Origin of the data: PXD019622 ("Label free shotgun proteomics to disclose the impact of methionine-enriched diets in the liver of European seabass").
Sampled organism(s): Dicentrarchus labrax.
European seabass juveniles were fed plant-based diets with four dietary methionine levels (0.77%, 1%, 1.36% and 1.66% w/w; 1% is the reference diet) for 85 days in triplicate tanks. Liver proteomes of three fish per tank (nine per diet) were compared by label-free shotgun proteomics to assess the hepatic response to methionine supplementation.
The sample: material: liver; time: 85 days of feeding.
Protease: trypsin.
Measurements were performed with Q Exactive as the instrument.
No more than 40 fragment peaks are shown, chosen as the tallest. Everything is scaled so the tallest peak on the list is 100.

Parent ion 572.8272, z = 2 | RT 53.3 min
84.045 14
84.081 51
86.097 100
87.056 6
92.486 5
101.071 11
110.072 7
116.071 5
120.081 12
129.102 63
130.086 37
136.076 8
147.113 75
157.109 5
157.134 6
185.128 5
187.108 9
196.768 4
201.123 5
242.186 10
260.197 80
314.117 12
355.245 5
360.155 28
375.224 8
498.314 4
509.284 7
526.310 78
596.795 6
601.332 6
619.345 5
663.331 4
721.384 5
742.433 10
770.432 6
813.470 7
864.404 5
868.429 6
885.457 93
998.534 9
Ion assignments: 147.113: y1 +K | 260.197: y2 +L | 375.224: y3 +D | 619.345: y5 +PF | 355.245: b3 +RVV | 526.310: b5 +GN | 770.432: b7 +PF | 885.457: b8 +D | 998.534: b9 +L | 129.102: y1-H2O | 130.086: y1-NH3 | 242.186: y2-H2O | 601.332: y5-H2O | 509.284: b5-NH3 | 868.429: b8-NH3 | 498.314: a5 | 742.433: a7 | 360.155: internal-PFD | 84.081: imm(K-NH3) | 86.097: imm(L/I) | 87.056: imm(N) | 120.081: imm(F)
Possible sequences: {"RVVGNPFDLK": 0.99}
Mods: none
Backbone bonds with an ion: 5 of 9
Protein match: aldehyde dehydrogenase (NAD(+)) (LOC127367446, A0A8C4I7D7)
Species: Dicentrarchus labrax
Observed mass: 1143.640 Da
Order taken from the database: R1-V3, G4-N5, P6-F7